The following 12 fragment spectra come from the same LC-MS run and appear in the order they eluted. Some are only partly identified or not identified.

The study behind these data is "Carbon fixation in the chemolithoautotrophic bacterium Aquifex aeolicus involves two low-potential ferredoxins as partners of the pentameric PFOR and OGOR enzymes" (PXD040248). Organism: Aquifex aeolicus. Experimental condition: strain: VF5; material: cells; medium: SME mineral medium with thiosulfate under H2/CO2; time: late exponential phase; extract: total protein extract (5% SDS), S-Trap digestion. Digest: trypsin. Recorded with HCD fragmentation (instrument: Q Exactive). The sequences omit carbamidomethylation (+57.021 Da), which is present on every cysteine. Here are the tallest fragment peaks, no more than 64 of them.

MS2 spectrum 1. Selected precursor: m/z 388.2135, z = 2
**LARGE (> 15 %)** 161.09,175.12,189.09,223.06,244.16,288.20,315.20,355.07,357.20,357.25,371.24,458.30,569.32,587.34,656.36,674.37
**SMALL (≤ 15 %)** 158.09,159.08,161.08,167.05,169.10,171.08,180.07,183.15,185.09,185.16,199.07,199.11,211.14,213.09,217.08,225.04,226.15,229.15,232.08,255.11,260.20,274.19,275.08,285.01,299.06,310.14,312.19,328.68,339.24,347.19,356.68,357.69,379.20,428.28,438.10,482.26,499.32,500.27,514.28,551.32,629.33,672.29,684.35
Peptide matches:
- TSETPLK, firm, 99%
Ion assignments: y6 674.37; y3 357.25; a2 161.09; y4 458.30; y5 587.34; b2 189.09; y6-H2O 656.36; y2 260.20; int PL-CO 183.15; int PL 211.14; int SE 217.08; b2-H2O 171.08; y3-H2O 339.24; y6-H2O++ 328.68; precursor-H2O++ 379.20; int TP 199.11; int TPL 312.19; int SE-H2O 199.07

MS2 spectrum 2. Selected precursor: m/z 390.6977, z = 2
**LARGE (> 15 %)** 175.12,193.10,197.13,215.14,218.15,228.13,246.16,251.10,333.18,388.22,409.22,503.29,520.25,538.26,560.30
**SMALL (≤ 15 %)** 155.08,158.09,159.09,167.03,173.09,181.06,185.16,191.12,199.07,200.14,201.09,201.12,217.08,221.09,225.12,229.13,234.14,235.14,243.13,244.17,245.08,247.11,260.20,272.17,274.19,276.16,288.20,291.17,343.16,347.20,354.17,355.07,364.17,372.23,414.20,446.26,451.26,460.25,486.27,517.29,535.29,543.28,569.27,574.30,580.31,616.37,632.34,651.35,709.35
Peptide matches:
- GYNLDAK, good, 95%
Ion assignments: a2 193.10; y5 560.30; y2 218.15; y3 333.18; y5-NH3 543.28; y2-H2O 200.14; y4 446.26; b2 221.09; int NLD 343.16; y2-NH3 201.12; int NLDA 414.20

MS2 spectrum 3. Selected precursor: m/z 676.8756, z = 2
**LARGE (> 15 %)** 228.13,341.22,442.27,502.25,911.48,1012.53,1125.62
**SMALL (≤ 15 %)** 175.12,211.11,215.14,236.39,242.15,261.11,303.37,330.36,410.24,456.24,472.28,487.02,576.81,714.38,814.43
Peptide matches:
- VQLTPPSKPEEK, good, 90%
Ion assignments: y8 911.48; b2 228.13; y10 1125.62; b3 341.22; b4 442.27; y4 502.25; y9 1012.53; int LT 215.14; int PPSK 410.24; y7 814.43; b2-NH3 211.11; y8++ 456.24; int QL 242.15

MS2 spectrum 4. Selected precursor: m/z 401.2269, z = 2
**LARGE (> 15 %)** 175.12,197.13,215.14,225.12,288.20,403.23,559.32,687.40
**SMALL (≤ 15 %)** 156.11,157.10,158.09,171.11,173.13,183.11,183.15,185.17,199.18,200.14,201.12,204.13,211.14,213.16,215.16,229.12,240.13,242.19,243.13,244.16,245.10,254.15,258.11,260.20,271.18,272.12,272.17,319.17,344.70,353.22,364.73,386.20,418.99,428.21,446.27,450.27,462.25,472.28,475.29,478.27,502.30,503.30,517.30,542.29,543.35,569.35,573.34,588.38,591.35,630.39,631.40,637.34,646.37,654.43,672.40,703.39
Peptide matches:
- ELGVDIR, good, 85%
- ELGVDLR, speculative, 10%
I/L variants: identical fragment masses.
Ion assignments, assuming the first: y2 288.20; y5 559.32; y3 403.23; a2 215.14; y1 175.12; b2-H2O 225.12; int GV 157.10; int DI-CO 201.12; y4 502.30; int GVD 272.12; y6 672.40; b2 243.13; y3-NH3 386.20; int LG 171.11; y1-NH3 158.09; y2-NH3 271.18; int DI 229.12; y5-NH3 542.29

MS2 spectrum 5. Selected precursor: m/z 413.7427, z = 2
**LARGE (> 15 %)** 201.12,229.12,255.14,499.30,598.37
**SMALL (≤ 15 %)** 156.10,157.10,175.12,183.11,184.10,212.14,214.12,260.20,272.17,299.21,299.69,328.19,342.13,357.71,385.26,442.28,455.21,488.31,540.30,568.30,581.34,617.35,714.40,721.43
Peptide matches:
- DIVGGLPR, firm, 99%
Ion assignments: a2 201.12; y6 598.37; y5 499.30; b2 229.12; y2-NH3 255.14; y4 442.28; y2 272.17; y1 175.12; y6++ 299.69; int VGG 214.12; int VG 157.10; b3 328.19; y3 385.26; y6-NH3 581.34

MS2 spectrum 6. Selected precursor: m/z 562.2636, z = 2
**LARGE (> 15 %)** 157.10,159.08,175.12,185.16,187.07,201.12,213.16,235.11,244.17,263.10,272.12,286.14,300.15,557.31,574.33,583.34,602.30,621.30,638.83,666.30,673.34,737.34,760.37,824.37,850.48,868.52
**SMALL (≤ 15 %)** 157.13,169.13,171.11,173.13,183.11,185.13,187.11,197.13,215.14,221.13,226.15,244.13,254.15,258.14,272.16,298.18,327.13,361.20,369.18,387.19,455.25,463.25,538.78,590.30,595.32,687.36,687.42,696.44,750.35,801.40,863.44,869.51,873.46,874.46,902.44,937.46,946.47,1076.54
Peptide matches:
- DALSAGTM[+15.9949]WR, firm, 99%
Ion assignments: y7 824.37; y7-CH4SO 760.37; b2 187.07; y5 666.30; y6 737.34; a2 159.08; y5-CH4SO 602.30; y6-CH4SO 673.34; b3 300.15; y1 175.12; y8 937.46; y6++ 369.18; b4 387.19; a3 272.16; y2 361.20

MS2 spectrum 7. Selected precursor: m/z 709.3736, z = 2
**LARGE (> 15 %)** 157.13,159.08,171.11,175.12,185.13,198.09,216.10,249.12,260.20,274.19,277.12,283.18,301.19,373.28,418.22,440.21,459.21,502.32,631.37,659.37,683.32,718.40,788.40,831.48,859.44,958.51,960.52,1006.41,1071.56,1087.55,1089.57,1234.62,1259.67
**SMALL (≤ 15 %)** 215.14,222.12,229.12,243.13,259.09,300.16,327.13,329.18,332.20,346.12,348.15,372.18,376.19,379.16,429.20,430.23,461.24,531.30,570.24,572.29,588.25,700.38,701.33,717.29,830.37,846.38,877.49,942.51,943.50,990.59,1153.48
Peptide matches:
- GTGLEELSEEILK, firm, 99%
Ion assignments: y9 1089.57; y6 718.40; y8 960.52; b3-H2O 198.09; y7 831.48; a4 301.19; y2 260.20; y11 1259.67; y9-H2O 1071.56; int GL 171.11; y5 631.37; b3 216.10; b2 159.08; y3 373.28; y4 502.32; int EELS 459.21; b5-H2O 440.21; int LE 243.13; b4 329.18; int EE 259.09; int GLE 300.16; int SEE 346.12; y8-H2O 942.51; int LEE 372.18; int LE-CO 215.14; precursor-H2O++ 700.38; y8-NH3 943.50; int GLEE 429.20
Likely interfering peptide: EKYPEVEVFCYYMDVR (3+), giving y1 175.12; y2 274.19; y5 683.32; y6 846.38; y7 1006.41; y8 1153.48

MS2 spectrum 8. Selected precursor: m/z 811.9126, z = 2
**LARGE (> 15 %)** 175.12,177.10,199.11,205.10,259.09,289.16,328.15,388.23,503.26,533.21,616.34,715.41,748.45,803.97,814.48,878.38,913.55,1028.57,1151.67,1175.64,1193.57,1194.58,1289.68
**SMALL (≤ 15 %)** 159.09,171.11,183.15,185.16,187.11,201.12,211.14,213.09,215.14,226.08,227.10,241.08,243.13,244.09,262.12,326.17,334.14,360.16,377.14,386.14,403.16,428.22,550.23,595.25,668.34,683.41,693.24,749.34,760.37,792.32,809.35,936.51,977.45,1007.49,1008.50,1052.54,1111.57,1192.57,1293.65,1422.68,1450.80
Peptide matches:
- GFENFDVVVIDVGGR, firm, 99%
Ion assignments: y8 814.48; y10 1028.57; y7 715.41; y9 913.55; a2 177.10; y4 388.23; y6 616.34; y5 503.26; y11 1175.64; b2 205.10; y1 175.12; y12 1289.68; y3 289.16; int EN 244.09; b5 595.25; b3 334.14; b9 1007.49; int NF 262.12; b7-NH3 792.32; int NFD 377.14; int EN-H2O 226.08; b7 809.35

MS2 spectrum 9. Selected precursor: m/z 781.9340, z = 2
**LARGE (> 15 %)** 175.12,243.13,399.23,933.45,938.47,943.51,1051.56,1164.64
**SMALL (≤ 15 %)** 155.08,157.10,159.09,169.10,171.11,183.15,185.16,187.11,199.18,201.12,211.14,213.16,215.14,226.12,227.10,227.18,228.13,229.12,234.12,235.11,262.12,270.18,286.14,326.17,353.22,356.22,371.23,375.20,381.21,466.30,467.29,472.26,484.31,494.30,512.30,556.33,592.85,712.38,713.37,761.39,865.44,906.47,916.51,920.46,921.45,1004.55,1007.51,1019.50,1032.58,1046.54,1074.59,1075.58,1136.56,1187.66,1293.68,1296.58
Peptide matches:
- GVLEILPEGYGFLR, firm, 99%
Ion assignments: y8 938.47; y9 1051.56; b4 399.23; y1 175.12; y10 1164.64; b3 270.18; b5 512.30; y11 1293.68; y6 712.38; int LEI 356.22; a5 484.31; a4 371.23; b2 157.10; y8-NH3 921.45; b4-H2O 381.21; b5-H2O 494.30; y8-H2O 920.46

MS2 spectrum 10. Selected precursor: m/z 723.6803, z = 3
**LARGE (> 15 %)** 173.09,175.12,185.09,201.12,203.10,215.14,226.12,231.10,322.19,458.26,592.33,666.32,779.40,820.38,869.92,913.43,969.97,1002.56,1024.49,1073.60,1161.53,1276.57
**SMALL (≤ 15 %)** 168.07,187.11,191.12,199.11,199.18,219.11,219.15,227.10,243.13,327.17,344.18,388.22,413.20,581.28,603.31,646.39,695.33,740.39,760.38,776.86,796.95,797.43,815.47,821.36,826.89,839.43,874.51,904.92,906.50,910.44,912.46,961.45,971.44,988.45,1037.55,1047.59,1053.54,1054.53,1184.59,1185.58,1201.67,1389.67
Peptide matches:
- TELSVSYIDHNMLQTDFR, firm, 99%
Ion assignments: b2 231.10; a2 203.10; y2 322.19; y15++ 913.43; y16++ 969.97; y13++ 820.38; y10 1276.57; y8 1024.49; y1 175.12; y14++ 869.92; y5 666.32; int LS 201.12; int EL-CO 215.14; y6 779.40; y9++ 581.28; y3++ 219.11; b3 344.18; y7 910.44; int SV 187.11; y11++ 695.33; y15-NH3++ 904.92; y16-NH3++ 961.45; y12++ 776.86; b4-H2O 413.20; int EL 243.13; y11 1389.67

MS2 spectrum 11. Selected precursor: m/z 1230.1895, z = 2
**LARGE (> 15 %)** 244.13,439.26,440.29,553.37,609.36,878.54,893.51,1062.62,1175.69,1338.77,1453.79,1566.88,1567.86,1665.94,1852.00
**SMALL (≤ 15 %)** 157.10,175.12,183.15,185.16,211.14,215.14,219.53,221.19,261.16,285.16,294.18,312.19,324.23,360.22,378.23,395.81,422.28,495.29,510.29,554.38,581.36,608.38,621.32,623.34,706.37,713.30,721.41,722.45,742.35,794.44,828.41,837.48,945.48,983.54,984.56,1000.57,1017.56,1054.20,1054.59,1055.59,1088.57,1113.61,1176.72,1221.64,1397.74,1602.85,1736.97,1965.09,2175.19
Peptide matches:
- GVQPLLDAVIDYLPSPIDLPPVK, firm, 99%
Ion assignments: y10 1062.62; y4 440.29; y14 1566.88; y13 1453.79; y5 553.37; int PLLD 439.26; y17 1852.00; y12 1338.77; y11 1175.69; y15 1665.94; b9 893.51; y8 878.54; y16 1736.97; y18 1965.09; int PL 211.14; b8 794.44; b3 285.16; y20 2175.19; int PLL 324.23; b2 157.10; int PL-CO 183.15; b5 495.29; b7-NH3 706.37; b13 1397.74; int PLLDA 510.29; b6 608.38; int PSPIDL 623.34; y4-H2O 422.28

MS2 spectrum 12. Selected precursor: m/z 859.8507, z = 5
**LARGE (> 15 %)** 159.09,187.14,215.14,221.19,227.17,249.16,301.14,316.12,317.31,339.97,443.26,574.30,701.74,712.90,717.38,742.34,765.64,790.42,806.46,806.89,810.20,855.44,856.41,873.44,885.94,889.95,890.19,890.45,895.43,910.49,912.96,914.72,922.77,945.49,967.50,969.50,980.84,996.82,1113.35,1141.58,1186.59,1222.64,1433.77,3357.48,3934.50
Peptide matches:
- GPNIKPLPEFEPLPETIEGEVALIVEDNITTDHIMPAGAK, tentative, 60%
- none of these, tentative, 40%
Ion assignments: y16++ 856.41; y18++ 969.50; y11 1141.58; y15++ 806.89; b11 1222.64; y17++ 912.96; y5 443.26; y6 574.30; int EGE 316.12